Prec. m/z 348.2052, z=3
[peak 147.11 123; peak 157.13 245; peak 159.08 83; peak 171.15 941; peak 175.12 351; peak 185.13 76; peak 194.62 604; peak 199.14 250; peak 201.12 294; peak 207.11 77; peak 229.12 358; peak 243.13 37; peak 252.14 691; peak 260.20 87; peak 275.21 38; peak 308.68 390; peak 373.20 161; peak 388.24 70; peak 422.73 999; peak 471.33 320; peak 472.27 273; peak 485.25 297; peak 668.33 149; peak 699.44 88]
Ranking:
  VVVEIDGRR (secure)
Mods: none | Molecular formula: C44H79N15O14 | Calculated mass: 1041.5931 Da | Matched intensity: 82% | Bonds covered: 7 of 8 | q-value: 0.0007 | Neutral mass: 1041.594 Da
Fragment assignments: 422.73 (y(7)^2) | 171.15 (a(2)) | 252.14 (y(4)^2) | 194.62 (y(3)^2) | 308.68 (y(5)^2) | 229.12 (int VE) | 175.12 (y(1)) | 485.25 (y(4)-18) | 201.12 (int VE-28) | 472.27 (y(8)^2) | 199.14 (b(2)) | 373.20 (y(6)^2) | 388.24 (y(3)) | 243.13 (y(4)-18^2)

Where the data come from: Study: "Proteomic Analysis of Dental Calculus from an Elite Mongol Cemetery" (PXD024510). Sample details: organism: Homo sapiens; material: dental calculus (archaeological); extract: SP3 protein extraction, trypsin digest. The enzyme used for digestion was trypsin. Mass spectrometer used: Q Exactive.